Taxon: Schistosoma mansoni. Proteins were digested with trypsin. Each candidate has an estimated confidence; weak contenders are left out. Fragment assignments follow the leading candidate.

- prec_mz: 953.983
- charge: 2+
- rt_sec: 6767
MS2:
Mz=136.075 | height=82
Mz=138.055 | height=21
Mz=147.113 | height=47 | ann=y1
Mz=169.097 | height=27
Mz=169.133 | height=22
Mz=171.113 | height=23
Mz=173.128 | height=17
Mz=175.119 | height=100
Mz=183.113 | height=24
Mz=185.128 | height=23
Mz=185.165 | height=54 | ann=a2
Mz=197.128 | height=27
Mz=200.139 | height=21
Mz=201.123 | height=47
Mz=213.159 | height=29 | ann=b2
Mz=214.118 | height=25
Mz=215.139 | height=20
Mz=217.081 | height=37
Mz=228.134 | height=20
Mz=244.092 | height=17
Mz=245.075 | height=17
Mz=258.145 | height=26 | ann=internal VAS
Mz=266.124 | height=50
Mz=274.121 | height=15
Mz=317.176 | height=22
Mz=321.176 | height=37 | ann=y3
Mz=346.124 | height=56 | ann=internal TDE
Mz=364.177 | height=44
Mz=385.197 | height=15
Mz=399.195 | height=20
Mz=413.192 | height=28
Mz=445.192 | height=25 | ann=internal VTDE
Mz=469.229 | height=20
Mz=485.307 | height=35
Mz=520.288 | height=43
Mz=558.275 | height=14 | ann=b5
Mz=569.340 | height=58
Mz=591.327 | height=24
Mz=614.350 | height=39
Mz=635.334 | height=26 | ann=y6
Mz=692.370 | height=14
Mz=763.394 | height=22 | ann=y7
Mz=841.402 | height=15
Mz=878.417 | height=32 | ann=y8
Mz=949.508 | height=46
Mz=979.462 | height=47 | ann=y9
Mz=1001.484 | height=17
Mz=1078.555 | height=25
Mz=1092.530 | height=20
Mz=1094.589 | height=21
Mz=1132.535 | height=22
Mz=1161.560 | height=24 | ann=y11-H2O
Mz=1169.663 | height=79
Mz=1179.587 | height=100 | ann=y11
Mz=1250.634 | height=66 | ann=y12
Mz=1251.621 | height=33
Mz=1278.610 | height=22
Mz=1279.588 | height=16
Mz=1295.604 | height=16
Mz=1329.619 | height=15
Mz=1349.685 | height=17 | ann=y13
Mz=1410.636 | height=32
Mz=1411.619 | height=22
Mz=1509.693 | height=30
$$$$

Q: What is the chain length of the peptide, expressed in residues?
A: A total of 18 residues.

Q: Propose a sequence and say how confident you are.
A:
  LVTDEVASLTDQNSLSSK	very high

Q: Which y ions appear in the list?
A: y1, y3, y6, y7, y8, y9, y11, y12 and y13.

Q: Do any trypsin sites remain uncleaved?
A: The peptide contains none.

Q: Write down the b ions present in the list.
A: b2 and b5.